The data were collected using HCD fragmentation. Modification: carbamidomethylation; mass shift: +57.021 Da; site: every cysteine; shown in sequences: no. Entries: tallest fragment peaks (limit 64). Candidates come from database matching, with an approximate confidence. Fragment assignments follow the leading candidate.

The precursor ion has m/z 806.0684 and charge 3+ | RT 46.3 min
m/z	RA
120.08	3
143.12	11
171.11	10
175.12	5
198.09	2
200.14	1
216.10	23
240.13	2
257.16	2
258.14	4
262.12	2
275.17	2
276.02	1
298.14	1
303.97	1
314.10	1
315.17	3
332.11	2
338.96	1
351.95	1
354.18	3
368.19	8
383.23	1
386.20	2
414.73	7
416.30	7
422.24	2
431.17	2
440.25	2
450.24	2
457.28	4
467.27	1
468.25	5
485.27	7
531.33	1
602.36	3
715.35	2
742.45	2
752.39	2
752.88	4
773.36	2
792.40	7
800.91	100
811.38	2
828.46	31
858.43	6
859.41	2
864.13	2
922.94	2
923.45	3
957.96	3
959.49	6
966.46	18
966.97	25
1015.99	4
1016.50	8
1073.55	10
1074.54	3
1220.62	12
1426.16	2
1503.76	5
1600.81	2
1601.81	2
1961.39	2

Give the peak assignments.
175.12 [y1] | 416.30 [y3] | 531.33 [y4] | 602.36 [y5] | 828.46 [y7] | 414.73 [y7^2+] | 959.49 [y8] | 1073.55 [y9] | 1220.62 [y10] | 1503.76 [y13] | 752.39 [y13^2+] | 1600.81 [y14] | 800.91 [y14^2+] | 858.43 [y15^2+] | 922.94 [y16^2+] | 966.46 [y17^2+] | 1015.99 [y18^2+] | 171.11 [b2] | 258.14 [b3] | 386.20 [b4] | 485.27 [b5] | 200.14 [y3-17^2+] | 257.16 [y4-18^2+] | 792.40 [y14-17^2+] | 957.96 [y17-17^2+] | 240.13 [b3-18] | 368.19 [b4-18] | 467.27 [b5-18] | 468.25 [b5-17] | 143.12 [a2] | 198.09 [int(SQ-18)] | 216.10 [int(SQ)] | 262.12 [int(FN)] | 298.14 [int(PEA)] | 314.10 [int(SED-18)] | 315.17 [int(SQV)] | 332.11 [int(SED)] | 431.17 [int(VSED)] | 120.08 [Imm-F] | 923.45 [y16^2+ 13C] | 966.97 [y17^2+ 13C] | 1016.50 [y18^2+ 13C] | 1601.81 [y14 13C]

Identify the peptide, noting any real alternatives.
GLSQVSEDPPSVFNMPEADLKR
Estimated probability: 99%
Other contenders: n/a